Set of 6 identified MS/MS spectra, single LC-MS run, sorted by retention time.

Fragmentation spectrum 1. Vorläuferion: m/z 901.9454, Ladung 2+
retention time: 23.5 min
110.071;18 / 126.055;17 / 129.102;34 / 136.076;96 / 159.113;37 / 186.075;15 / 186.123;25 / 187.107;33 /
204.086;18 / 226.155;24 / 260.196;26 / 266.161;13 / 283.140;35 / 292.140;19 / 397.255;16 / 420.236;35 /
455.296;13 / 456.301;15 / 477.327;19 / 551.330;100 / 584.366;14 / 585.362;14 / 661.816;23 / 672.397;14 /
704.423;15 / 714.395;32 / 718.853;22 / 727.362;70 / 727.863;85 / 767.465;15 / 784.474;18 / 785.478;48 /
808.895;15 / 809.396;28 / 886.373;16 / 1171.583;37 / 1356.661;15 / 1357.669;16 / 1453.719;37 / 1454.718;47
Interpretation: SVYPGQGGNTQYPGHKI
Posterior probability: 99%
Close rivals: -
Interpreted peaks:
110.071;18 (Imm-H) / 126.055;17 (none) / 129.102;34 (none) / 136.076;96 (Imm-Y) / 159.113;37 (a2) / 186.075;15 (none) / 186.123;25 (none) / 187.107;33 (b2) /
204.086;18 (none) / 226.155;24 (none) / 260.196;26 (y2) / 266.161;13 (HK internal) / 283.140;35 (PGQ internal) / 292.140;19 (PGH internal) / 397.255;16 (y3) / 420.236;35 (PGHK internal) /
455.296;13 (none) / 456.301;15 (none) / 477.327;19 (none) / 551.330;100 (y5) / 584.366;14 (none) / 585.362;14 (none) / 661.816;23 (none) / 672.397;14 (none) /
704.423;15 (none) / 714.395;32 (y6) / 718.853;22 (y14-NH3 2+) / 727.362;70 (y14 2+) / 727.863;85 (y14 2+ M+1) / 767.465;15 (none) / 784.474;18 (none) / 785.478;48 (none) /
808.895;15 (y15 2+) / 809.396;28 (y15 2+ M+1) / 886.373;16 (none) / 1171.583;37 (y11) / 1356.661;15 (y13) / 1357.669;16 (y13 M+1) / 1453.719;37 (y14) / 1454.718;47 (y14 M+1)

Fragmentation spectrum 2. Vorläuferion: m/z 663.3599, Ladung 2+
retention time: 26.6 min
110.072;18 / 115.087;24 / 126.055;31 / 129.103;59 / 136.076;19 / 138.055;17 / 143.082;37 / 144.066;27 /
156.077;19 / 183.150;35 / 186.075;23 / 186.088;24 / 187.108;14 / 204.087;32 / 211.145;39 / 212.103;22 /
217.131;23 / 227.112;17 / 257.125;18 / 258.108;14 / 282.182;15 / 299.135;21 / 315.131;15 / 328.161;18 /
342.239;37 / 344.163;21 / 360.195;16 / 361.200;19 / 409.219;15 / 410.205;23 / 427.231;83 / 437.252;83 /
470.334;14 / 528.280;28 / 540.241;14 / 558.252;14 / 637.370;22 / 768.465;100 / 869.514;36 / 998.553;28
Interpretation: AAGQETPNSKPIL
Posterior probability: 99%
Close rivals: -
Interpreted peaks:
110.072;18 (none) / 115.087;24 (a2) / 126.055;31 (none) / 129.103;59 (none) / 136.076;19 (none) / 138.055;17 (none) / 143.082;37 (b2) / 144.066;27 (none) /
156.077;19 (none) / 183.150;35 (none) / 186.075;23 (none) / 186.088;24 (none) / 187.108;14 (none) / 204.087;32 (none) / 211.145;39 (none) / 212.103;22 (none) /
217.131;23 (none) / 227.112;17 (none) / 257.125;18 (AGQ internal) / 258.108;14 (none) / 282.182;15 (none) / 299.135;21 (PNS internal) / 315.131;15 (GQE internal) / 328.161;18 (b4) /
342.239;37 (y3) / 344.163;21 (none) / 360.195;16 (none) / 361.200;19 (none) / 409.219;15 (none) / 410.205;23 (none) / 427.231;83 (PNSK internal) / 437.252;83 (none) /
470.334;14 (y4) / 528.280;28 (none) / 540.241;14 (b6-H2O) / 558.252;14 (b6) / 637.370;22 (PNSKPI internal) / 768.465;100 (y7) / 869.514;36 (y8) / 998.553;28 (y9)

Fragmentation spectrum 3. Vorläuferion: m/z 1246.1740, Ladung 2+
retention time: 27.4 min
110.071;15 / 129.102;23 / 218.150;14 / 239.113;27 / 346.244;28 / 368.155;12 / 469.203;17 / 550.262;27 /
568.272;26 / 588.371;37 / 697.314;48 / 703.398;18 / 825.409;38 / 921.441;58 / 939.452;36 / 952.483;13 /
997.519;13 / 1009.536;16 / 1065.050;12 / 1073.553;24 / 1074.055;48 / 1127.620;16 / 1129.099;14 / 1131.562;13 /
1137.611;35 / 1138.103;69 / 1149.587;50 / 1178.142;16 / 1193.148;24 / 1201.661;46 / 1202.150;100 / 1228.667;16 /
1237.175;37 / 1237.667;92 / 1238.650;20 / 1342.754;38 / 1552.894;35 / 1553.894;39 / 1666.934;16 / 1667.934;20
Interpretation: HTETVEKNPLPTKEAIDLEKKA
Posterior probability: 99%
Close rivals: -
Interpreted peaks:
110.071;15 (Imm-H) / 129.102;23 (none) / 218.150;14 (y2) / 239.113;27 (b2) / 346.244;28 (y3) / 368.155;12 (b3) / 469.203;17 (b4) / 550.262;27 (b5-H2O) /
568.272;26 (b5) / 588.371;37 (y5) / 697.314;48 (b6) / 703.398;18 (y6) / 825.409;38 (b7) / 921.441;58 (b8-H2O) / 939.452;36 (b8) / 952.483;13 (b17 2+) /
997.519;13 (none) / 1009.536;16 (none) / 1065.050;12 (b19-NH3 2+) / 1073.553;24 (b19 2+) / 1074.055;48 (b19 2+ M+1) / 1127.620;16 (y10-NH3) / 1129.099;14 (none) / 1131.562;13 (none) /
1137.611;35 (b20 2+) / 1138.103;69 (b20 2+ M+1) / 1149.587;50 (b10) / 1178.142;16 (none) / 1193.148;24 (none) / 1201.661;46 (none) / 1202.150;100 (none) / 1228.667;16 (y11-NH3) /
1237.175;37 (prec-H2O 2+) / 1237.667;92 (prec-NH3 2+) / 1238.650;20 (none) / 1342.754;38 (y12) / 1552.894;35 (y14) / 1553.894;39 (y14 M+1) / 1666.934;16 (y15) / 1667.934;20 (y15 M+1)

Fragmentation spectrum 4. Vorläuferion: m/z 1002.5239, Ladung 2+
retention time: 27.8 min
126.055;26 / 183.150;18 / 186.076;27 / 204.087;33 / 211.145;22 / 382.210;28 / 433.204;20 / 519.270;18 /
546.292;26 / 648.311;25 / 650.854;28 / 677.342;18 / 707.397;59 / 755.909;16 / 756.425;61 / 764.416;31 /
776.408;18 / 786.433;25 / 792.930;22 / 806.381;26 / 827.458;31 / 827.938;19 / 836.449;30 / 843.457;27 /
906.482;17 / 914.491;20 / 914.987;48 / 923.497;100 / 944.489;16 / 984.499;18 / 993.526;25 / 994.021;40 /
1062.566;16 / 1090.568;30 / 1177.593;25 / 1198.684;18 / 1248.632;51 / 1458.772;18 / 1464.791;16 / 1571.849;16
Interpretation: SAPGLNHEKKDAPLLNGSGV
Posterior probability: 99%
Close rivals: -
Interpreted peaks:
126.055;26 (none) / 183.150;18 (PL-CO internal) / 186.076;27 (none) / 204.087;33 (none) / 211.145;22 (PL internal) / 382.210;28 (PGLN internal) / 433.204;20 (y5) / 519.270;18 (PGLNH internal) /
546.292;26 (y6) / 648.311;25 (PGLNHE internal) / 650.854;28 (none) / 677.342;18 (b7) / 707.397;59 (none) / 755.909;16 (none) / 756.425;61 (y8) / 764.416;31 (none) /
776.408;18 (none) / 786.433;25 (b15 2+) / 792.930;22 (none) / 806.381;26 (b8) / 827.458;31 (y9) / 827.938;19 (none) / 836.449;30 (none) / 843.457;27 (b16 2+) /
906.482;17 (b18-H2O 2+) / 914.491;20 (y18-H2O 2+) / 914.987;48 (y18-NH3 2+) / 923.497;100 (y18 2+) / 944.489;16 (none) / 984.499;18 (none) / 993.526;25 (prec-H2O 2+) / 994.021;40 (prec-NH3 2+) /
1062.566;16 (b10) / 1090.568;30 (none) / 1177.593;25 (b11) / 1198.684;18 (y12) / 1248.632;51 (b12) / 1458.772;18 (b14) / 1464.791;16 (y14) / 1571.849;16 (b15)

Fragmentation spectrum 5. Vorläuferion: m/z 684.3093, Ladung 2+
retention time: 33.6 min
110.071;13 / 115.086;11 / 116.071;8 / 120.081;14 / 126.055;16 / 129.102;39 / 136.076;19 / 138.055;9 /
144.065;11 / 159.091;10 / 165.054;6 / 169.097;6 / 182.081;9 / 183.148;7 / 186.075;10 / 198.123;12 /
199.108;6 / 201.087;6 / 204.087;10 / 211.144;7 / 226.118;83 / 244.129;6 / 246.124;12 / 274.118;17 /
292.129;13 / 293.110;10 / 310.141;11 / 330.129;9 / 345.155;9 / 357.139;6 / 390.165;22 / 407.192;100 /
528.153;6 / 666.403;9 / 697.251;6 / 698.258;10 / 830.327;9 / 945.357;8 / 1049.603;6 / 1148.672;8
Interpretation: SWAEESASIPQY
Posterior probability: 90%
Close rivals: -
Interpreted peaks:
110.071;13 (none) / 115.086;11 (none) / 116.071;8 (none) / 120.081;14 (none) / 126.055;16 (none) / 129.102;39 (none) / 136.076;19 (Imm-Y) / 138.055;9 (none) /
144.065;11 (none) / 159.091;10 (Imm-W) / 165.054;6 (none) / 169.097;6 (none) / 182.081;9 (y1) / 183.148;7 (none) / 186.075;10 (none) / 198.123;12 (none) /
199.108;6 (none) / 201.087;6 (none) / 204.087;10 (none) / 211.144;7 (none) / 226.118;83 (none) / 244.129;6 (none) / 246.124;12 (a2) / 274.118;17 (b2) /
292.129;13 (y2-H2O) / 293.110;10 (y2-NH3) / 310.141;11 (y2) / 330.129;9 (AEE internal) / 345.155;9 (b3) / 357.139;6 (none) / 390.165;22 (y3-NH3) / 407.192;100 (y3) /
528.153;6 (none) / 666.403;9 (none) / 697.251;6 (none) / 698.258;10 (none) / 830.327;9 (b8-H2O) / 945.357;8 (none) / 1049.603;6 (none) / 1148.672;8 (none)

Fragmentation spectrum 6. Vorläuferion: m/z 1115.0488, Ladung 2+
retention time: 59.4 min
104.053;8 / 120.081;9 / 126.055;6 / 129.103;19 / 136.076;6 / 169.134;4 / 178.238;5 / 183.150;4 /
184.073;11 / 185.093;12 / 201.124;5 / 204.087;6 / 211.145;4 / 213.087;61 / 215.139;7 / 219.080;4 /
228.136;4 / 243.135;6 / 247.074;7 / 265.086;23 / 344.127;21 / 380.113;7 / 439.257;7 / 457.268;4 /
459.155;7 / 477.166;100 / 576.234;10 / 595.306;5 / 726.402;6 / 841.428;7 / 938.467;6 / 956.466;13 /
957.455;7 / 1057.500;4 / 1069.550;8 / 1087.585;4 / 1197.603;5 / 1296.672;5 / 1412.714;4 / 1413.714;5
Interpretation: ELLTPDLSSLLDDIQVPDMD
Posterior probability: 90%
Close rivals: -
Interpreted peaks:
104.053;8 (Imm-M) / 120.081;9 (none) / 126.055;6 (none) / 129.103;19 (none) / 136.076;6 (none) / 169.134;4 (none) / 178.238;5 (none) / 183.150;4 (none) /
184.073;11 (none) / 185.093;12 (PD-CO internal) / 201.124;5 (LS internal) / 204.087;6 (none) / 211.145;4 (none) / 213.087;61 (PD internal) / 215.139;7 (a2) / 219.080;4 (none) /
228.136;4 (QV internal) / 243.135;6 (b2) / 247.074;7 (y2-H2O) / 265.086;23 (y2) / 344.127;21 (PDM internal) / 380.113;7 (y3) / 439.257;7 (b4-H2O) / 457.268;4 (b4) /
459.155;7 (y4-H2O) / 477.166;100 (y4) / 576.234;10 (y5) / 595.306;5 (none) / 726.402;6 (none) / 841.428;7 (none) / 938.467;6 (none) / 956.466;13 (none) /
957.455;7 (none) / 1057.500;4 (none) / 1069.550;8 (none) / 1087.585;4 (none) / 1197.603;5 (none) / 1296.672;5 (none) / 1412.714;4 (b13) / 1413.714;5 (b13 M+1)

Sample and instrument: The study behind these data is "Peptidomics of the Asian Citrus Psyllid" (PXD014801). The sample derives from Diaphorina citri. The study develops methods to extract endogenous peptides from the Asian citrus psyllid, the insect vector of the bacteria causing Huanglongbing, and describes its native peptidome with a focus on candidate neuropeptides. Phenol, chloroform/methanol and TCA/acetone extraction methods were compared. These peptides were analyzed without prior protease digestion. Mass spectrometer used: Orbitrap Fusion Lumos.